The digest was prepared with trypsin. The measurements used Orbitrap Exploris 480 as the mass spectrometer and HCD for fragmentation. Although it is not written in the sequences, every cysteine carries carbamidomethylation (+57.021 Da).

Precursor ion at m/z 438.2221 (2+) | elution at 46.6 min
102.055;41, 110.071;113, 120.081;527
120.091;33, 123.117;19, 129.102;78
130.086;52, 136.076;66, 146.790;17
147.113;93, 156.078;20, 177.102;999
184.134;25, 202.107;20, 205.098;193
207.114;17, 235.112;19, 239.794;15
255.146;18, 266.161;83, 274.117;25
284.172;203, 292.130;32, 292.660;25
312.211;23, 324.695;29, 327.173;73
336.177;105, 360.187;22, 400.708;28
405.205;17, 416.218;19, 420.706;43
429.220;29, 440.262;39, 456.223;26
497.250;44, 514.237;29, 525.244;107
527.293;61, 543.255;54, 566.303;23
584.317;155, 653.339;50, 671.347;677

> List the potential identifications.
1. GFSGSGVHK [high]

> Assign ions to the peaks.
147.113	y1 +K
284.172	y2 +H
440.262	y4 +GV
527.293	y5 +S
584.317	y6 +G
292.660	y6 2+
671.347	y7 +S
336.177	y7 2+
205.098	b2 +GF
292.130	b3 +S
129.102	y1-H2O
130.086	y1-NH3
266.161	y2-H2O
255.146	y5-H2O 2+
566.303	y6-H2O
653.339	y7-H2O
327.173	y7-H2O 2+
400.708	y8-H2O 2+
274.117	b3-H2O
177.102	a2
429.220	precursor-H2O 2+
110.071	immonium H
120.081	immonium F

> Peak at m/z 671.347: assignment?
Ion y7 is the peak at m/z 671.347: the last 7 residues (SGSGVHK), charge 1+.